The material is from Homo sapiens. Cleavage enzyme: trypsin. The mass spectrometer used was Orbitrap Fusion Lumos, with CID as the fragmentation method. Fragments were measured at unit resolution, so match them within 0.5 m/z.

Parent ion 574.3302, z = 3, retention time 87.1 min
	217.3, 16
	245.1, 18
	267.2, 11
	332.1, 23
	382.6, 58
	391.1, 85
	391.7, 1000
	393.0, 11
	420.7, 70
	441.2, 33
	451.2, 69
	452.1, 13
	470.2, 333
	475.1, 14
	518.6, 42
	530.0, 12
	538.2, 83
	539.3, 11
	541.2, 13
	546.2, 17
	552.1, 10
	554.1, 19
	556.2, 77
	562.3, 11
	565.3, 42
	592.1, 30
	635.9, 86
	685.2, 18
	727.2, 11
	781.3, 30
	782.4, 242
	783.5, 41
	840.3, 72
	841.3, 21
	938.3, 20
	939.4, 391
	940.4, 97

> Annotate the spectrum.
391.7 [y(4)++] | 420.7 [b(5)++] | 441.2 [y(5)++] | 451.2 [y(1)] | 452.1 [y(1) 13C] | 470.2 [b(6)++] | 518.6 [b(7)++] | 538.2 [y(2)] | 539.3 [y(2) 13C] | 592.1 [b(8)++] | 635.9 [b(9)++] | 727.2 [b(4)] | 782.4 [y(4)] | 783.5 [y(4) 13C] | 840.3 [b(5)] | 841.3 [b(5) 13C] | 939.4 [b(6)] | 940.4 [b(6) 13C]

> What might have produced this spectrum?
[TMTpro]-YGSDIVPFSK[TMTpro]
How sure: secure, 99%
Runners-up: nothing close

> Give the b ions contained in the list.
b4, b5, b6, b7, b8 and b9.